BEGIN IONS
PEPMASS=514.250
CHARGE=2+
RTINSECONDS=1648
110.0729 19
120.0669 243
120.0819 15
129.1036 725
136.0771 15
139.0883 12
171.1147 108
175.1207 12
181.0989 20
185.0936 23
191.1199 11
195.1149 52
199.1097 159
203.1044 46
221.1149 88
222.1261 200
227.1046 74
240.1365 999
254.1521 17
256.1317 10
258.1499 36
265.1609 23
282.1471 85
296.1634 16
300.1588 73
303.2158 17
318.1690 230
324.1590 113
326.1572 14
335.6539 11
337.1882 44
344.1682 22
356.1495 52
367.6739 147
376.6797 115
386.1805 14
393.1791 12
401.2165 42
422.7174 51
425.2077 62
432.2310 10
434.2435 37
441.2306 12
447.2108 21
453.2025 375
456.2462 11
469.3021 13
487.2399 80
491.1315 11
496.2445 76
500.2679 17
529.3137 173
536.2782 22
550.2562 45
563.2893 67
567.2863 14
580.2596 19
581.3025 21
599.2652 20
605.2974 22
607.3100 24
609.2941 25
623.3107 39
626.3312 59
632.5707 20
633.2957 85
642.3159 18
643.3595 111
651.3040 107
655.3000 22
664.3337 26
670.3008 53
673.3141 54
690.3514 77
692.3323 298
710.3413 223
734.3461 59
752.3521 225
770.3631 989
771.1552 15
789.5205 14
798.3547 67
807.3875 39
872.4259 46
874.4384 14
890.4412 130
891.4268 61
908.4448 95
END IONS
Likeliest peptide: EKPPEEPTT (0.90)
Elemental formula: C44H70N10O18
Calculated mass: 1026.4870 Da
Intensity explained: 65%
From protein: WD repeat domain phosphoinositide-interacting protein 2 (WIPI2, Q9Y4P8)
Residues: 282-290
Fragment assignments: 120.0669 -> y(1), 171.1147 -> internal PT-CO, 181.0989 -> internal PT-H2O, 195.1149 -> internal PP, 199.1097 -> internal PT, 203.1044 -> y(2)-H2O, 221.1149 -> y(2), 227.1046 -> internal PE, 240.1365 -> b(2)-H2O, 258.1499 -> b(2), 282.1471 -> b(5)-H2O^2, 300.1588 -> y(3)-H2O, 318.1690 -> y(3), 324.1590 -> internal PPE, 337.1882 -> b(3)-H2O, 356.1495 -> internal PEE, 434.2435 -> b(4)-H2O, 447.2108 -> y(4), 453.2025 -> internal PPEE, 550.2562 -> internal PPEEP, 563.2893 -> b(5)-H2O, 581.3025 -> b(5), 651.3040 -> internal PPEEPT, 655.3000 -> y(6)-H2O, 673.3141 -> y(6), 692.3323 -> b(6)-H2O, 710.3413 -> b(6), 752.3521 -> y(7)-H2O, 770.3631 -> y(7), 807.3875 -> b(7), 890.4412 -> b(8)-H2O, 891.4268 -> b(8)-NH3, 908.4448 -> b(8)

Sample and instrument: Sample: Homo sapiens. Method used for fragmentation: HCD.